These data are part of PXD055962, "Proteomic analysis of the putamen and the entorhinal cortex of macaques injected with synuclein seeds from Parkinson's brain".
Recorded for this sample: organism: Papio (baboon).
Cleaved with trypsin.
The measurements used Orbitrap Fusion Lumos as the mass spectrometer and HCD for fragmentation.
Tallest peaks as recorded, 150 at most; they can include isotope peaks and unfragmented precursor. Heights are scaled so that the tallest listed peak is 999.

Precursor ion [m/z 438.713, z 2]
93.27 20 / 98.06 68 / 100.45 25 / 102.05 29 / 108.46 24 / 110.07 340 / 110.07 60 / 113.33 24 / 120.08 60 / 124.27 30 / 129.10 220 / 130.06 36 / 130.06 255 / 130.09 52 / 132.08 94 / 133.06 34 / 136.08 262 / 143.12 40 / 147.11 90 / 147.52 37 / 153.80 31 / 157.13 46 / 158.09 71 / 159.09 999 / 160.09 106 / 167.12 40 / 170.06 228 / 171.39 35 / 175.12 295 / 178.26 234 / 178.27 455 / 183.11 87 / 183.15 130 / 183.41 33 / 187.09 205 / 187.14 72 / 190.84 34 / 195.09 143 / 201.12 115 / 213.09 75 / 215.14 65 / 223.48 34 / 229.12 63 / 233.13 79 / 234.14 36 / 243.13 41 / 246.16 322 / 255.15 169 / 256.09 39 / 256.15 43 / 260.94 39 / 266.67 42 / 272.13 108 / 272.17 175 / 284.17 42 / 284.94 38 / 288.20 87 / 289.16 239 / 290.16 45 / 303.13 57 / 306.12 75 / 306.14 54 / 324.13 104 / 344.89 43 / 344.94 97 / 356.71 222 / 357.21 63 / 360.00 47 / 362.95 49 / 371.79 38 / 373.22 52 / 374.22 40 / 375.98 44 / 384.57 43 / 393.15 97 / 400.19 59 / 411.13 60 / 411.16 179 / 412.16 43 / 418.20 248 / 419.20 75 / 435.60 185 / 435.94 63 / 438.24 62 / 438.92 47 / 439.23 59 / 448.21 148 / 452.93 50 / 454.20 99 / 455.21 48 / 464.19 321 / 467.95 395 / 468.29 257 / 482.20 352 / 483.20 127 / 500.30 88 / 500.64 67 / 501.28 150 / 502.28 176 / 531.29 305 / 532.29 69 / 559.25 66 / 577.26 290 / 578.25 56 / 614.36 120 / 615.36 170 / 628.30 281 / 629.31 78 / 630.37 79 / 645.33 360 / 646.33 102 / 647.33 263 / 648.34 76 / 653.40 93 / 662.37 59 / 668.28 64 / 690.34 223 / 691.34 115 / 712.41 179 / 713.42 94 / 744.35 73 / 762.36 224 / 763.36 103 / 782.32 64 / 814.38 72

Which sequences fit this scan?
#1 WLESDAR (confidence 0.98)

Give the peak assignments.
159.09 = imm(W), 246.16 = y2, 175.12 = y1, 577.26 = y5, 690.34 = y6, 272.17 = a2, 448.21 = y4, 691.34 = y6 M+1, 160.09 = imm(W) M+1, 158.09 = y1-NH3, 559.25 = y5-H2O, 102.05 = imm(E)
Another precursor seems to contribute: HGESAWNLENR [z=3] - 195.09 = b2, 289.16 = y2, 324.13 = b3, 411.16 = b4, 418.20 = y3, 482.20 = b5, 531.29 = y4, 645.33 = y5, 668.28 = b6, 782.32 = b7